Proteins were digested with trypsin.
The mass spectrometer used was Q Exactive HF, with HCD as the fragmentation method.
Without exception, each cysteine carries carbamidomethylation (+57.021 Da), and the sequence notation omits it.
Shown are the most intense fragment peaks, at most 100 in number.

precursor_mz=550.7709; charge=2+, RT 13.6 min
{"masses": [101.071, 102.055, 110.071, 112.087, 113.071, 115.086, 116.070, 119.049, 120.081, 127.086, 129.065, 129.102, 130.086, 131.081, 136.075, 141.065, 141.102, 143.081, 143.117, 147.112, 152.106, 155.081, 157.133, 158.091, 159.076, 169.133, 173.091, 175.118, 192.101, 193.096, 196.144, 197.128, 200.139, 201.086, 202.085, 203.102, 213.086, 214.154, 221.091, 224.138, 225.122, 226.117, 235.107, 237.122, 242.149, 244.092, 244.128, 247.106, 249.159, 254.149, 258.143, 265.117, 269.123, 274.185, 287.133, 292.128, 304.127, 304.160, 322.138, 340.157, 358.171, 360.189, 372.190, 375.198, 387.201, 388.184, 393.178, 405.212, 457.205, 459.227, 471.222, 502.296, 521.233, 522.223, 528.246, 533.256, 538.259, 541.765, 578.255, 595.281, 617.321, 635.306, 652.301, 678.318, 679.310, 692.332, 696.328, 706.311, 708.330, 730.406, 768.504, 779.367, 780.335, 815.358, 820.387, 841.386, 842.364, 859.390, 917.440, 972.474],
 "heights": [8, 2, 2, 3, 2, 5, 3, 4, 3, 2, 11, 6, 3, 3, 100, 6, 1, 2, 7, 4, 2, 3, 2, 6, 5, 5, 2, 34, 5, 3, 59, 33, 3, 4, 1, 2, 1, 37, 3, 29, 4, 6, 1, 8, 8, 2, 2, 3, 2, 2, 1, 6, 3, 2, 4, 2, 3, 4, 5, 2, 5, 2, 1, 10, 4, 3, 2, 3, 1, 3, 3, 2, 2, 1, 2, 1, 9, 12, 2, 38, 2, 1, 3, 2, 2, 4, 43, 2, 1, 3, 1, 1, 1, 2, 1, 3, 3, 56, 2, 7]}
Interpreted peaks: 136.075 immonium Y; 859.390 y7; 696.328 y6; 595.281 y5; 214.154 a2; 175.118 y1; 224.138 b2-18; 541.765 prec-18^2; 375.198 y3; 538.259 y4; 237.122 int YT-28; 242.149 b2; 101.071 a1; 972.474 y8; 141.065 int TG-18; 158.091 y1-17; 265.117 int YT; 358.171 y3-17; 322.138 int YTG; 159.076 int TG; 225.122 b2-17; 201.086 int AE; 304.160 y2; 287.133 y2-17; 387.201 b3-18; 247.106 int YT-18; 405.212 b3; 112.087 immonium R-17; 221.091 int GY; 304.127 int YTG-18; 841.386 y7-18; 388.184 b3-17; 842.364 y7-17; 131.081 int TG-28; 193.096 int GY-28; 173.091 int AE-28; 678.318 y6-18; 340.157 y6-17^2; 393.178 int TGYA; 102.055 immonium E; 292.128 int GYA; 578.255 y5-17; 521.233 y4-17; 235.107 int YA; 779.367 b7-18; 708.330 b6-18
Suggested sequence: QLYTGYAER [0.99]
Mods: none; Elemental formula: C49H73N13O16; Theoretical neutral mass: 1099.5298 Da; Share of listed intensity explained: 68%; Bonds covered: 8 of 8; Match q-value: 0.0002; Measured neutral mass: 1099.527 Da